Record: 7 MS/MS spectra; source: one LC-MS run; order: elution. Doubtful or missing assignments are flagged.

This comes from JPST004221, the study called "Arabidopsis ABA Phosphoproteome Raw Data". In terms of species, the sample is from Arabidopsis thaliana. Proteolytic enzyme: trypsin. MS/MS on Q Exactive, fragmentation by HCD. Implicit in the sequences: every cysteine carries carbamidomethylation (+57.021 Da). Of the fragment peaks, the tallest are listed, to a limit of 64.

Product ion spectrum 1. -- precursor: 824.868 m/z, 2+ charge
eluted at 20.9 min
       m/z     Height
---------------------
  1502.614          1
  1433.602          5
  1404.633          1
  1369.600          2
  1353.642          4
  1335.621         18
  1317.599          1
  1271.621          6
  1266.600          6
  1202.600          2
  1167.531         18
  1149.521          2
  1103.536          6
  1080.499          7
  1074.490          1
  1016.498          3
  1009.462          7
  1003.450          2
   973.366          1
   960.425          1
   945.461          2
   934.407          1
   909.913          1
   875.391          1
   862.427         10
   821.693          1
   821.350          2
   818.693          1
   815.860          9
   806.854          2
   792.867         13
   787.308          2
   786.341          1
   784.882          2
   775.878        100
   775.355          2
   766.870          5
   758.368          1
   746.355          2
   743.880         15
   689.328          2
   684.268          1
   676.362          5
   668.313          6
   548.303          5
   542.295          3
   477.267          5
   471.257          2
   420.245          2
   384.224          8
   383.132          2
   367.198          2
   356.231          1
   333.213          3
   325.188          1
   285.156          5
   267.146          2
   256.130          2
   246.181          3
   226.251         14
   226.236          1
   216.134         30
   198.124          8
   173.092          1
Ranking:
  SKS(+79.97)VSAM(+15.99)GEQAGSSVK [0.98]
Mods: phosphorylation on S3 and oxidation on M7 | Formula: C62H110N19O29PS | Matched intensity: 81% | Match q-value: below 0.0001
Annotated peaks: 198.124 = b2-18 | 216.134 = b2 | 246.181 = y2 | 285.156 = b3-98 | 333.213 = y3 | 383.132 = b3 | 384.224 = b4-98 | 420.245 = y4 | 471.257 = b5-98 | 477.267 = y5 | 542.295 = b6-98 | 548.303 = y6 | 668.313 = y14-98^2 | 676.362 = y7 | 689.328 = b7-98 | 746.355 = b8-98 | 775.878 = prec-98^2 | 787.308 = b7 | 792.867 = prec-64^2 | 815.860 = prec-18^2 | 862.427 = y9 | 875.391 = b9-98 | 945.461 = y10-64 | 973.366 = b9 | 1003.450 = b10-98 | 1009.462 = y10 | 1016.498 = y11-64 | 1074.490 = b11-98 | 1080.499 = y11 | 1103.536 = y12-64 | 1149.521 = y12-18 | 1167.531 = y12 | 1202.600 = y13-64 | 1266.600 = y13 | 1335.621 = y14-98 | 1369.600 = y14-64 | 1404.633 = b15-98 | 1433.602 = y14 | 1502.614 = b15

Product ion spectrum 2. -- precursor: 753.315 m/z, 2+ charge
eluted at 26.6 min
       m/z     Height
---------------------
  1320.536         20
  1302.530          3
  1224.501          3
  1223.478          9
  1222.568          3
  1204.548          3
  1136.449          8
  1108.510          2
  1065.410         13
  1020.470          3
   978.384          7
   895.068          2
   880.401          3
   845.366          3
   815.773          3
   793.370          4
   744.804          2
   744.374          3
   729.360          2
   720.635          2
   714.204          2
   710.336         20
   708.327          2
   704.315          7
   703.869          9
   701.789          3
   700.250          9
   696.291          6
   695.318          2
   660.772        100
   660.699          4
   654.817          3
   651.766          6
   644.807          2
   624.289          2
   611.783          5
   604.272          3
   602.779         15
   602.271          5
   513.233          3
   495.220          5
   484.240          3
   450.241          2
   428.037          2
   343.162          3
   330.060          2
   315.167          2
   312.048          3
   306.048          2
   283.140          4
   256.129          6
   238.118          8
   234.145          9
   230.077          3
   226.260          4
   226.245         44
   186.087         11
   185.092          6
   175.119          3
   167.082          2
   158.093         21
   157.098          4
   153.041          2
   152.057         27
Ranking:
  NAPSASST(+79.97)PESYSK [0.75]
  NAPSASS(+79.97)TPESYSK [0.25]
The fragments leave the site open.
Annotated peaks for the first candidate: 157.098 = internal PS-28 | 158.093 = a2 | 167.082 = internal PS-18 | 185.092 = internal PS | 186.087 = b2 | 234.145 = y2 | 238.118 = internal APS-18 | 256.129 = internal APS | 283.140 = b3 | 343.162 = internal PSAS | 484.240 = y4 | 611.783 = y12-98^2 | 651.766 = y12-18^2 | 660.772 = y12^2 | 696.291 = y13^2 | 710.336 = y6 | 744.804 = prec-17^2 | 793.370 = y7-98 | 880.401 = y8-98 | 978.384 = y8 | 1065.410 = y9 | 1136.449 = y10 | 1222.568 = y12-98 | 1223.478 = y11 | 1302.530 = y12-18 | 1320.536 = y12

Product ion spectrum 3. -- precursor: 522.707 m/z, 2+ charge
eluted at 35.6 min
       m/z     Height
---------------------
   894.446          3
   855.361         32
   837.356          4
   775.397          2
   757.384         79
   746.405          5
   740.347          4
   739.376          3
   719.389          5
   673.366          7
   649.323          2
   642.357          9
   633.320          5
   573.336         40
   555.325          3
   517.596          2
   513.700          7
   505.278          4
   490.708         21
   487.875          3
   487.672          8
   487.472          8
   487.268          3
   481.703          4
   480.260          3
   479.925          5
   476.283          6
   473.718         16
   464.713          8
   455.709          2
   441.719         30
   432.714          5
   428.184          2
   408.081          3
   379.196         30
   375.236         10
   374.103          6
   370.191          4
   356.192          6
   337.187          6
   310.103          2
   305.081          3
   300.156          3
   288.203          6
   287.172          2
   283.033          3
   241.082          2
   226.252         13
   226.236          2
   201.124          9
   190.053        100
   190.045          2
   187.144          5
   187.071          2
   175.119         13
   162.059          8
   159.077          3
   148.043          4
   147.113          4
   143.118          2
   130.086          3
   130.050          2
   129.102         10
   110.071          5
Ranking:
  (+42.01)-M(+15.99)DS(+79.97)PTSIR [0.99]
Mods: acetylation on the N-terminus, oxidation on M1 and phosphorylation on S3 | Formula: C38H66N11O19PS | Matched intensity: 68% | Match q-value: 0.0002
Annotated peaks: 162.059 = a1 | 175.119 = y1 | 190.053 = b1 | 201.124 = internal SI | 241.082 = b2-64 | 283.033 = internal DS(+79.97) | 287.172 = y5^2 | 288.203 = y2 | 305.081 = b2 | 374.103 = b3-98 | 375.236 = y3 | 379.196 = y7-98^2 | 408.081 = b3-64 | 428.184 = y7^2 | 473.718 = prec-98^2 | 476.283 = y4 | 490.708 = prec-64^2 | 513.700 = prec-18^2 | 555.325 = y5-18 | 573.336 = y5 | 642.357 = y6-98 | 757.384 = y7-98 | 837.356 = y7-18 | 855.361 = y7

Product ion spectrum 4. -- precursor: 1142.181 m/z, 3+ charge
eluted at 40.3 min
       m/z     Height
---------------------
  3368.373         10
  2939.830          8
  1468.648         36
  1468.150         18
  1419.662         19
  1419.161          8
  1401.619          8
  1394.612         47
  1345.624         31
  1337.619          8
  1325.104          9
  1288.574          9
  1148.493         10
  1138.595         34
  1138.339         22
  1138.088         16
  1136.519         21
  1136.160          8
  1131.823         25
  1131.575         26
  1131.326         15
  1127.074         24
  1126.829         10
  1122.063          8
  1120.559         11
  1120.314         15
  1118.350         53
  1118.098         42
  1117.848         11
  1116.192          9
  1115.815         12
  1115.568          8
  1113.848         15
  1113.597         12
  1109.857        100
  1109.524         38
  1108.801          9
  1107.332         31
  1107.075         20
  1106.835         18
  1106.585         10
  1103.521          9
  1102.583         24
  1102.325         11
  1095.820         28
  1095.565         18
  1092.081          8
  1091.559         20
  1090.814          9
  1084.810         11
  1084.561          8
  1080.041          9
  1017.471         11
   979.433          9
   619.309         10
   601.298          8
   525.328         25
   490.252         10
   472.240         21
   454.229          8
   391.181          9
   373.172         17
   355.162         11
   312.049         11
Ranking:
  TSTTVFPDNSNNNPSSSSAQQRPNNSS(+79.97)PPRR [0.45]
  TSTTVFPDNSNNNPSSSSAQQRPNNS(+79.97)SPPRR [0.05]
The fragments leave the site open.
Annotated peaks for the first candidate: 373.172 = b4-18 | 391.181 = b4 | 472.240 = b5-18 | 490.252 = b5 | 525.328 = y4 | 619.309 = b6-18 | 1109.524 = prec-98^3 | 1109.857 = prec-98^3 13C | 1288.574 = y23^2 | 1345.624 = y25-98^2 | 1394.612 = y25^2 | 1401.619 = b27-98^2 | 1419.161 = y26-98^2 | 1419.662 = y26-98^2 13C | 1468.150 = y26^2 | 1468.648 = y26^2 13C

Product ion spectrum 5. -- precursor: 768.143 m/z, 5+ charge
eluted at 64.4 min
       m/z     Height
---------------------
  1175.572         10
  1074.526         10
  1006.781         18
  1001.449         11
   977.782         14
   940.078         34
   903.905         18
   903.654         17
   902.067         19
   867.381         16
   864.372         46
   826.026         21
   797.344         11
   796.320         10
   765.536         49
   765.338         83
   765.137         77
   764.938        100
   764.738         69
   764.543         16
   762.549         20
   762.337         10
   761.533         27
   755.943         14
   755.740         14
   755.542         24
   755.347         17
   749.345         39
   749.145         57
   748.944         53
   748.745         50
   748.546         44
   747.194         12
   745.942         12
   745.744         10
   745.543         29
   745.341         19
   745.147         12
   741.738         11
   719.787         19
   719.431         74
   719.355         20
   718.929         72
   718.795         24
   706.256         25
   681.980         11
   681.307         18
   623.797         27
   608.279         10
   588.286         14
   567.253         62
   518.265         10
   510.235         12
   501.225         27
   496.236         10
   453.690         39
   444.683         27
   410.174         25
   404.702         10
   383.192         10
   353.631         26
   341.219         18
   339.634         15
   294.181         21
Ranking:
  KGS(+79.97)TDHLSINIDSESEHLM(+15.99)NNNETDEDKGHVFK [0.60]
  KGST(+79.97)DHLSINIDSESEHLM(+15.99)NNNETDEDKGHVFK [0.30]
The fragments leave the site open.
Annotated peaks for the first candidate: 294.181 = y2 | 341.219 = internal INI | 353.631 = b6^2 | 404.702 = b8-98^2 | 410.174 = b7^2 | 444.683 = b8-18^2 | 453.690 = b8^2 | 501.225 = b9-18^2 | 510.235 = b9^2 | 518.265 = b10-98^2 | 567.253 = b10^2 | 588.286 = y10^2 | 608.279 = b6-98 | 623.797 = b11^2 | 681.307 = b12^2 | 681.980 = b18^3 | 706.256 = b6 | 748.546 = prec-98^5 | 748.745 = prec-98^5 13C | 748.944 = prec-98^5 13C2 | 749.145 = prec-98^5 13C3 | 764.543 = prec-18^5 | 764.738 = prec-17^5 | 764.938 = prec-17^5 13C | 765.137 = prec-17^5 13C2 | 765.338 = prec-17^5 13C3 | 826.026 = y21^3 | 864.372 = y22^3 | 902.067 = y23^3 | 940.078 = y24^3 | 977.782 = y25^3 | 1001.449 = b9-18 | 1006.781 = y26^3 | 1074.526 = y9 | 1175.572 = y10

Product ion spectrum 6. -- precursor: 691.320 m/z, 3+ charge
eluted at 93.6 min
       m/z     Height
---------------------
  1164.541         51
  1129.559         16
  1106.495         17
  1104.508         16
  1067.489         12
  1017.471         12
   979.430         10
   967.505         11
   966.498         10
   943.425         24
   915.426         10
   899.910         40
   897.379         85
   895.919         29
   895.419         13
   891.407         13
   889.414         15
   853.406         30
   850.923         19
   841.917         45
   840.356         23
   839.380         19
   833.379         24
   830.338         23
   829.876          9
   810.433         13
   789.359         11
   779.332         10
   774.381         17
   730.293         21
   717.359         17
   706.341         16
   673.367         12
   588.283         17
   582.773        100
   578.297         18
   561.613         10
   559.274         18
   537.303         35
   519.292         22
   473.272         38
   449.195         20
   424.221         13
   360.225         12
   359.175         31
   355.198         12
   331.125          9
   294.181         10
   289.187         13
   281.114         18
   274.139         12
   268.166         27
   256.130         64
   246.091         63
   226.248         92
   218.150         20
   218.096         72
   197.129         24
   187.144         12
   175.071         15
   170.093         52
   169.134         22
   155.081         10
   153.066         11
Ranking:
  SSVPVAS(+79.97)SLPGIGM(+15.99)DSMAAAK [0.60]
  SSVPVASS(+79.97)LPGIGM(+15.99)DSMAAAK [0.35]
The fragments leave the site open.
Annotated peaks for the first candidate: 175.071 = b2 | 218.150 = y2 | 256.130 = b3-18 | 268.166 = internal PVA | 274.139 = b3 | 289.187 = y3 | 355.198 = internal SLPG | 360.225 = y4 | 449.195 = y9^2 | 578.297 = y6 | 582.773 = y12^2 | 810.433 = b9-98 | 833.379 = y9-64 | 840.356 = y8 | 850.923 = y18-98^2 | 897.379 = y9 | 899.910 = y18^2 | 1067.489 = y11 | 1164.541 = y12

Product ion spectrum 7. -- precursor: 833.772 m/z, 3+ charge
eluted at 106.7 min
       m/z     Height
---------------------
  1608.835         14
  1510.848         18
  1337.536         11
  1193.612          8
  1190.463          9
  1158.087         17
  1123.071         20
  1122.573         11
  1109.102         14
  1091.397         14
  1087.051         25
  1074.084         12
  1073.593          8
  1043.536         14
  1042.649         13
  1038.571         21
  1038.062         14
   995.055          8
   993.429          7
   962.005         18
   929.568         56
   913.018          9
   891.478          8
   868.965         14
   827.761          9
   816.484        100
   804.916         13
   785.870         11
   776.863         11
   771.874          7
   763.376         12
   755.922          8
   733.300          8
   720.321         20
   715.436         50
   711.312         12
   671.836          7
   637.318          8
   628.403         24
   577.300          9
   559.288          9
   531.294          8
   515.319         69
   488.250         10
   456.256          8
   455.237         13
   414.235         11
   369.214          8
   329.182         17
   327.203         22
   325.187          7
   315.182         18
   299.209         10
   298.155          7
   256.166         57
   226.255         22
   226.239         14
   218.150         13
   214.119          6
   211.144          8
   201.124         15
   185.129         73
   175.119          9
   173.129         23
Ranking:
  LAAASYWKPQS(+79.97)SSLLTSLPSIAK [0.45]
  LAAASYWKPQSS(+79.97)SLLTSLPSIAK [0.40]
  LAAASYWKPQSSS(+79.97)LLTSLPSIAK [0.15]
The fragments leave the site open.
Annotated peaks for the first candidate: 185.129 = b2 | 201.124 = y2-17 | 211.144 = internal LP | 214.119 = internal AAA | 218.150 = y2 | 256.166 = b3 | 299.209 = a4 | 315.182 = internal WK | 327.203 = b4 | 369.214 = internal PSIA | 414.235 = b5 | 515.319 = y5 | 559.288 = b6-18 | 577.300 = b6 | 628.403 = y6 | 715.436 = y7 | 720.321 = b13-18^2 | 755.922 = y15-98^2 | 763.376 = b7 | 776.863 = b14-18^2 | 785.870 = b14^2 | 804.916 = y15^2 | 816.484 = y8 | 827.761 = prec-18^3 | 868.965 = y16^2 | 891.478 = b8 | 913.018 = y17-98^2 | 929.568 = y9 | 962.005 = y17^2 | 1038.062 = y19-98^2 | 1038.571 = y19-98^2 13C | 1042.649 = y10 | 1043.536 = y18^2 | 1087.051 = y19^2 | 1109.102 = y21-98^2 | 1122.573 = y20^2 | 1123.071 = y20^2 13C | 1158.087 = y21^2 | 1193.612 = y22^2 | 1510.848 = y15-98 | 1608.835 = y15